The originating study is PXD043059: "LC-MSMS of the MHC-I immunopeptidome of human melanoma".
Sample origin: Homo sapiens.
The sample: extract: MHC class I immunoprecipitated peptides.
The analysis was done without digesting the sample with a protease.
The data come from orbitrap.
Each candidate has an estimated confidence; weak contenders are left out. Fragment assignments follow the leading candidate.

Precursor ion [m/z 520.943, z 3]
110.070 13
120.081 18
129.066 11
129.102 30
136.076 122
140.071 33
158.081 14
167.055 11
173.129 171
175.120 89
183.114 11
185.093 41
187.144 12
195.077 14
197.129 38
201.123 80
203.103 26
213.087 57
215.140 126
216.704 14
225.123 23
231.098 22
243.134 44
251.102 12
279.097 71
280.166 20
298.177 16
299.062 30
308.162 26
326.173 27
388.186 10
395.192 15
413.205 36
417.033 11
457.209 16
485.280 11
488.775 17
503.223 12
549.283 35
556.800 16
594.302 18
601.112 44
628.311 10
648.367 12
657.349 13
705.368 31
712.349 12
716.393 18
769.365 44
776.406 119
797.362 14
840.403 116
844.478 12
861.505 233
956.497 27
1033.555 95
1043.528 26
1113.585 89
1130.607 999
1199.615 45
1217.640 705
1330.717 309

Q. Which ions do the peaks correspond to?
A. [(1130.607, "y10"), (1217.640, "y11"), (1330.717, "y12"), (861.505, "y7"), (173.129, "IS-CO internal"), (215.140, "TI internal"), (1033.555, "y9"), (1113.585, "y10-NH3"), (175.120, "y1"), (201.123, "IS internal"), (213.087, "b2-H2O"), (185.093, "SP internal"), (197.129, "TI-H2O internal"), (413.205, "b4-H2O"), (326.173, "b3-H2O"), (203.103, "a2"), (231.098, "b2"), (280.166, "ISP-H2O internal"), (120.081, "Imm-F"), (716.393, "y13++"), (488.775, "y8++"), (556.800, "y10-H2O++"), (298.177, "ISP internal"), (657.349, "y12-NH3++"), (187.144, "TI-CO internal"), (844.478, "y7-NH3"), (183.114, "IS-H2O internal")]

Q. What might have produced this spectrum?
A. {"ETISPGDGRTFPKR": "99%"}

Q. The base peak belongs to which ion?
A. Ion y10 is the peak at m/z 1130.607: the last 10 residues (PGDGRTFPKR), charge 1+.

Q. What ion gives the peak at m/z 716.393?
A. The peak at m/z 716.393 is assigned to y13++, which represents the last 13 residues (TISPGDGRTFPKR), charge 2+.

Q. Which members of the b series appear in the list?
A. b2.